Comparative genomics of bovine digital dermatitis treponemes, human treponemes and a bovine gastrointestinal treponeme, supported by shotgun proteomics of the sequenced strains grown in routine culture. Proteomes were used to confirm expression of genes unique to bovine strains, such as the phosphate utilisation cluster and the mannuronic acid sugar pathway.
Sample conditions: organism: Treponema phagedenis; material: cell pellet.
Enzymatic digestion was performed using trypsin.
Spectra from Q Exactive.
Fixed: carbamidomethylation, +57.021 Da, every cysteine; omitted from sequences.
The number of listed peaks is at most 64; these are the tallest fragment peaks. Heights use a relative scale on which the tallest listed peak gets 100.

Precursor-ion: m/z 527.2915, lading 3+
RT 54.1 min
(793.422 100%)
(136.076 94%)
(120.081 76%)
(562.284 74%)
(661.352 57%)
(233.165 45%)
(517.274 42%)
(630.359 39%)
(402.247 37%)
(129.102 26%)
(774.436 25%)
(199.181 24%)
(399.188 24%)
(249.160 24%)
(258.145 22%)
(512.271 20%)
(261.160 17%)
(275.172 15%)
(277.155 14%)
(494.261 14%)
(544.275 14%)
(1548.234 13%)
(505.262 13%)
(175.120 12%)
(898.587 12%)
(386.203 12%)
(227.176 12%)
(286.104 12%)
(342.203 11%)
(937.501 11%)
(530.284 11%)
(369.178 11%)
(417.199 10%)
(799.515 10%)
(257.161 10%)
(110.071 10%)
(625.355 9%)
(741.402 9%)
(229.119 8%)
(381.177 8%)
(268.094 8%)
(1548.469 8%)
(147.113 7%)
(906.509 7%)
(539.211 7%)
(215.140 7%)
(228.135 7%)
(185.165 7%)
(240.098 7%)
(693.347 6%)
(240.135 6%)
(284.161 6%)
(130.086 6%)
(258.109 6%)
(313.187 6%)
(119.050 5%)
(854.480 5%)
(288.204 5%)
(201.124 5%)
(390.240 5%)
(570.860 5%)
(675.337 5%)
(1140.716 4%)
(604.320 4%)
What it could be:
1) IIDSTIYLVGTEQK: high, 99%
Modified residues: none
Chemical formula: C71H118N16O24
Monoisotopic mass: 1578.8505 Da
Intensity explained: 49%
Cleavages seen: 10 of 13
Precursor neutral mass: 1578.853 Da
Stretches of unproven order: S4-T5, T11-E12
Peak identities: 147.113 [y1], 275.172 [y2], 505.262 [y4], 562.284 [y5], 661.352 [y6], 774.436 [y7], 937.501 [y8], 227.176 [b2], 342.203 [b3], 530.284 [b5], 129.102 [y1-H2O], 130.086 [y1-NH3], 257.161 [y2-H2O], 258.145 [y2-NH3], 386.203 [y3-H2O], 544.275 [y5-H2O], 512.271 [b5-H2O], 625.355 [b6-H2O], 199.181 [a2], 201.124 [int(ID-CO)], 215.140 [int(TI)], 229.119 [int(ID)], 240.098 [int(EQ-H2O)], 249.160 [int(IY-CO)], 258.109 [int(EQ)], 277.155 [int(IY)], 390.240 [int(IYL)], 417.199 [int(IDST)], 136.076 [imm. Y]